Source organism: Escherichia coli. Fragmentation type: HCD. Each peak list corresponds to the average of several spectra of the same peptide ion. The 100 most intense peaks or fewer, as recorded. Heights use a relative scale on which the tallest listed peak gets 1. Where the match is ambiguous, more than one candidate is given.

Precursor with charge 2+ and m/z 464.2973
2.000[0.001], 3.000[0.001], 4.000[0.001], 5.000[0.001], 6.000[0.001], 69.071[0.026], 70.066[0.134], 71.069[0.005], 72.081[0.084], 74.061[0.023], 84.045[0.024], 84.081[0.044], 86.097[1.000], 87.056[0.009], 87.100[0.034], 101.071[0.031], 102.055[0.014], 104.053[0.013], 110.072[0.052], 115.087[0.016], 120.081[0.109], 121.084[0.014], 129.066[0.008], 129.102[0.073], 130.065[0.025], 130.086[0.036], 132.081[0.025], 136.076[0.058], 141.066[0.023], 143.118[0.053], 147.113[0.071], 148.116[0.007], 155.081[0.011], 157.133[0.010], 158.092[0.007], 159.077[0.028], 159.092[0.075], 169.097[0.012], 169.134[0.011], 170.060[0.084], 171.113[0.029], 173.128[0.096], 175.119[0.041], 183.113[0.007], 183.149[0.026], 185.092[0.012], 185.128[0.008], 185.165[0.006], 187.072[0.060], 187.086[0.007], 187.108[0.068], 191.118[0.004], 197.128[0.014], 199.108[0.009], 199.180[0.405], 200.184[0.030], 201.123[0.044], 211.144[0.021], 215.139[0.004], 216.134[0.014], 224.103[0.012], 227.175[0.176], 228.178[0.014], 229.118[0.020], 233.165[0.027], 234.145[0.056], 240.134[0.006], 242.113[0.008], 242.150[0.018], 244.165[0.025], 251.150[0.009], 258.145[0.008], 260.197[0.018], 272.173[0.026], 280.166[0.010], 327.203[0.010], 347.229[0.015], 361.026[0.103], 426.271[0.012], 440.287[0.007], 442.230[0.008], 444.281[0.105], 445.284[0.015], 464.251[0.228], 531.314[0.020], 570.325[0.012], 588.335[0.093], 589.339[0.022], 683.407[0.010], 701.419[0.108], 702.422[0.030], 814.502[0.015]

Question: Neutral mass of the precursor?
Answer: 926.580 Da. Working: subtract the proton mass 1.00728 from the m/z, then multiply by 2.

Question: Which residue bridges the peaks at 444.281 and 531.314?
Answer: It works out to 87.033, which fits serine (S) (residue mass 87.032).

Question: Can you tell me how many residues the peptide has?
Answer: Its length is 9 residues.

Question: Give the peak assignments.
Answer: y(1) +K at 147.11; y(2) +S at 234.15; y(3) +L at 347.23; y(4) +P at 444.28; y(5) +S at 531.31; y(6) +G at 588.34; y(7) +I at 701.42; y(8) +L at 814.50; b(2) +IL at 227.18; y(1)-H2O at 129.10; y(1)-NH3 at 130.09; y(2)-H2O at 216.13; y(4)-H2O at 426.27; y(6)-H2O at 570.33; y(7)-H2O at 683.41; a(2) at 199.18; internal-IG-CO at 143.12; internal-IG at 171.11; internal-LS-CO at 173.13; internal-LS-H2O at 183.11; internal-PL-CO at 183.15; internal-SP at 185.09; internal-LS at 201.12; internal-PL at 211.14; internal-GSP-H2O at 224.10; internal-IGS-H2O at 240.13; internal-GSP at 242.11; internal-IGS at 258.15; imm. P at 70.07; imm. K-NH3 at 84.08; imm. L/I at 86.10; imm. P isotope at 71.07; imm. L/I isotope at 87.10; y(1) isotope at 148.12; a(2) isotope at 200.18; b(2) isotope at 228.18; y(4) isotope at 445.28; y(6) isotope at 589.34; y(7) isotope at 702.42

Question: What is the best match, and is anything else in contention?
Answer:
  ILIGSPLSK [very high, 99%]